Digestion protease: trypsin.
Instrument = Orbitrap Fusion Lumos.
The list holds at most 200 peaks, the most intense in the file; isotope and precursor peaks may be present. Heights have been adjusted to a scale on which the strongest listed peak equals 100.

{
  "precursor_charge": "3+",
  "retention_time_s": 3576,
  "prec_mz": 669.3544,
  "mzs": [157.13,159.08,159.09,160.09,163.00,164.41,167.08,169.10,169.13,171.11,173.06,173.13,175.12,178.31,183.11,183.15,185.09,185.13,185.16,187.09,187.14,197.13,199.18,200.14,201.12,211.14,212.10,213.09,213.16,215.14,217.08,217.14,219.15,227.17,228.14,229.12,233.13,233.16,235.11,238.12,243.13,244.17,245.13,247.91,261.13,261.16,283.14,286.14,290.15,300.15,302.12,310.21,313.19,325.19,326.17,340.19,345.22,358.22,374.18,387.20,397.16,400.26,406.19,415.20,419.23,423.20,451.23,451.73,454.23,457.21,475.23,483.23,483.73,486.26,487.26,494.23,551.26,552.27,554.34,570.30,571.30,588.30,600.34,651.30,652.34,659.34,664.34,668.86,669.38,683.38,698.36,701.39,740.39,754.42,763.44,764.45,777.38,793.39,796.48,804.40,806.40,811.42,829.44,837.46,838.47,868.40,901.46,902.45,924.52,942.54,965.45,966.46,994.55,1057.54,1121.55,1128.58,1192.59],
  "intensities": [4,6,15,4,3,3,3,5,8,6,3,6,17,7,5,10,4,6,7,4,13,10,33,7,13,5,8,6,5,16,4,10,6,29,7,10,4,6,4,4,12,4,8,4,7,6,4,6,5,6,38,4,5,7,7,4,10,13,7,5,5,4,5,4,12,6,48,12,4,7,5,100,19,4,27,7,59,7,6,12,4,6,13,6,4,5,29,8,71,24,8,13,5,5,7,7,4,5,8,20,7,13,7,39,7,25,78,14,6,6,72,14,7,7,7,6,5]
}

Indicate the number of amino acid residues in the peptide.
Number of residues: 19.

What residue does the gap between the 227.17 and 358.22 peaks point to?
The interval measures 131.05 and matches methionine (M), residue mass 131.04.

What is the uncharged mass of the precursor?
2005.041 Da, from (m/z − 1.00728) × 3.

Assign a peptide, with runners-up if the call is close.
IIMLETIAGVPGM[Oxidation]IAGM[Oxidation]TR [98%]

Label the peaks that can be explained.
y1 +R: 175.12
y3 +M[Oxidation]T: 423.20
y3++: 212.10
y5 +AG: 551.26
y6 +I: 664.34
y7++ +M[Oxidation]: 406.19
y8 +G: 868.40
y9 +P: 965.45
y9++: 483.23
y11 +GV: 1121.55
y12 +A: 1192.59
b2 +II: 227.17
b3 +M: 358.22
b5 +LE: 600.34
b6 +T: 701.39
y5-CH4SO: 487.26
y8-CH4SO: 804.40
y9-CH4SO: 901.46
y9-CH4SO++: 451.23
y12-CH4SO: 1128.58
b6-H2O: 683.38
b9-H2O: 924.52
a2: 199.18
int(AGV): 228.14
int(PGM[Oxidation]): 302.12
int(AGVP): 325.19
int(MLE): 374.18
int(PGM[Oxidation]I): 415.20
y9-CH4SO++ 13C: 451.73
y9++ 13C: 483.73
y5 13C: 552.27
y9-CH4SO 13C: 902.45
y9 13C: 966.46

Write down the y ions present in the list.
y1, y3, y5, y6, y7, y8, y9, y11 and y12.